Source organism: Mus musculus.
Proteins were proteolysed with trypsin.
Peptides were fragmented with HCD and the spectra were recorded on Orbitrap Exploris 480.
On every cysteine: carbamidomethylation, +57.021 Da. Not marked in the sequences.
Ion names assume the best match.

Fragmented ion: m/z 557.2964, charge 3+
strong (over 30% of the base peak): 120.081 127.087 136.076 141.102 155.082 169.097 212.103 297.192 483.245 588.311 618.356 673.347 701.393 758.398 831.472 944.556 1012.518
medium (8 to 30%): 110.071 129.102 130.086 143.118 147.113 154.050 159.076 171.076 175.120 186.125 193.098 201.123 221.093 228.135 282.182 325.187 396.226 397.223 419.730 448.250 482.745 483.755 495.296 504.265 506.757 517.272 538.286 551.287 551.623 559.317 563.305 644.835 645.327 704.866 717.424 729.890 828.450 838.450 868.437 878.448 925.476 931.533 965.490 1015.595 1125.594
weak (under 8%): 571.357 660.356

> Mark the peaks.
175.12 (y1), 517.27 (y4), 588.31 (y5), 701.39 (y6), 838.45 (y7), 419.73 (y7 2+), 925.48 (y8), 1012.52 (y9), 506.76 (y9 2+), 1125.59 (y10), 563.31 (y10 2+), 644.84 (y11 2+), 673.35 (y12 2+), 729.89 (y13 2+), 758.40 (y14 2+), 538.29 (y15 3+), 155.08 (b2), 212.10 (b3), 325.19 (b4), 127.09 (a2), 297.19 (a4), 551.29 (precursor-H2O 3+), 551.62 (precursor-NH3 3+), 193.10 (internal-GY-CO), 201.12 (internal-LS), 221.09 (internal-GY), 228.14 (internal-GLG), 110.07 (imm. H), 136.08 (imm. Y)

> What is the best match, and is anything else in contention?
GPGLGYLSSHIANVER, 99%